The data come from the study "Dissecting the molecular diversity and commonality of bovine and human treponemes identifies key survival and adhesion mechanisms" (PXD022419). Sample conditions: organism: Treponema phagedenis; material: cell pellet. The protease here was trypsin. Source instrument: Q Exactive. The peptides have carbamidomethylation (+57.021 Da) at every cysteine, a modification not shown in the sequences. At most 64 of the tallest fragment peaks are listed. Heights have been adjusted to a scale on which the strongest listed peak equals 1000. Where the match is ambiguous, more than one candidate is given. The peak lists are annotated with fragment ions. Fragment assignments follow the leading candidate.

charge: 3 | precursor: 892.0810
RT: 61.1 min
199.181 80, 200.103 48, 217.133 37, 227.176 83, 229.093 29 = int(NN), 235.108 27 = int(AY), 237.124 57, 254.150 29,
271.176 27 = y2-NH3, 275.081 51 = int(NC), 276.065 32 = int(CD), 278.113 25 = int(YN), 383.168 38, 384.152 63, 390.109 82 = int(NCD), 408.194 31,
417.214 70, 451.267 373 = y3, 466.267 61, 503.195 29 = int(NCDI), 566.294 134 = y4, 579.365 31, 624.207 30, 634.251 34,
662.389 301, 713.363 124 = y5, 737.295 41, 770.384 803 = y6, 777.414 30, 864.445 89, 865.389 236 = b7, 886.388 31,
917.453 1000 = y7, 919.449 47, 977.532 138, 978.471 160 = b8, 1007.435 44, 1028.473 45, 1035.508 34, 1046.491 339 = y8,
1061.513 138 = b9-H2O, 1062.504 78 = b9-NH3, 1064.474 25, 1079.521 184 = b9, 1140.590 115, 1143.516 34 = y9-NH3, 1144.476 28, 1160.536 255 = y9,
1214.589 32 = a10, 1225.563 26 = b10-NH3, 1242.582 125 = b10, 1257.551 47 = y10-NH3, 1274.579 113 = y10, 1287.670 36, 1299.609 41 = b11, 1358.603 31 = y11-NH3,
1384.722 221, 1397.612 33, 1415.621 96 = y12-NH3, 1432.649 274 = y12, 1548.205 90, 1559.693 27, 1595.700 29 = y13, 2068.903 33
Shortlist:
1) KIAYNCDITYGTNNEFGFDYLR, probability 99%
Modifications: only the fixed ones
Chemical formula: C120H172N30O38S
Monoisotopic mass: 2673.2170 Da
Error: +1.6 ppm
Cleavages seen: 13 of 21
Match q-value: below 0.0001
Precursor neutral mass: 2673.221 Da
Looks chimeric with: QASNPFYLSDPVGYVK/2 at m/z 892.95, with b2 200.103, y4 466.267, y6 662.389, y7 777.414, y8 864.445, y9 977.532, y10 1140.590, y11 1287.670, y12 1384.722